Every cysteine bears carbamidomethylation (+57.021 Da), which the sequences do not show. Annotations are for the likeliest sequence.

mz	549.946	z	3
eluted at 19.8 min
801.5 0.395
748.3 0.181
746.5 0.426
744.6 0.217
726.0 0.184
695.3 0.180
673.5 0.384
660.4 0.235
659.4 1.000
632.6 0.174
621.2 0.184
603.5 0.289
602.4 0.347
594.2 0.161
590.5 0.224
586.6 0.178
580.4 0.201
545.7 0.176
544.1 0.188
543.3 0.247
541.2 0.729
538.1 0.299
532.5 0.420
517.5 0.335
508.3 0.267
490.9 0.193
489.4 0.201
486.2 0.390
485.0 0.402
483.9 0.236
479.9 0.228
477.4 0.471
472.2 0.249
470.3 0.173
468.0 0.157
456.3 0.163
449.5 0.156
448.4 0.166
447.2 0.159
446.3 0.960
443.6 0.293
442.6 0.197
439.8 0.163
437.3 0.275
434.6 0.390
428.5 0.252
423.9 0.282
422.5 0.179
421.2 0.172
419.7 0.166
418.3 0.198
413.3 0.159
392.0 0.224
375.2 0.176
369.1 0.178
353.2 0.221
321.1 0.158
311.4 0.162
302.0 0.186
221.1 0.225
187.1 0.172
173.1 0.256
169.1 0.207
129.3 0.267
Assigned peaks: 375.2 = y3 | 446.3 = y4 | 447.2 = y4 13C | 602.4 = y6 | 659.4 = y7 | 660.4 = y7 13C | 673.5 = b6 | 746.5 = y8 | 801.5 = b8
Interpretation: MNREAAAGTSGGVATVR
Estimated probability: 99%
Chemical formula: C65H114N24O24S; Calculated monoisotopic mass: 1646.8159 Da; Backbone bonds with an ion: 7 of 16; Order not fixed by the main ion series: M1-A6, A7-G8, G12-V13, T15-R17

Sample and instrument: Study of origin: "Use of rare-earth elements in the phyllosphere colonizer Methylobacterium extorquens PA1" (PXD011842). Derived from Methylorubrum extorquens PA1. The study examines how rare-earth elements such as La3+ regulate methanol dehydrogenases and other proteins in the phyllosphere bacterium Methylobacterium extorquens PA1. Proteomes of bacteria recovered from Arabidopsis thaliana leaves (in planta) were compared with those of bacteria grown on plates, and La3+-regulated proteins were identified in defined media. Recorded for this sample: strain: PA1; material: bacterial cells. Protease for the digest: trypsin. For these measurements the instrument was Orbitrap Fusion and fragmentation was done by HCD. The fragment scans are low resolution (about ±0.5 m/z).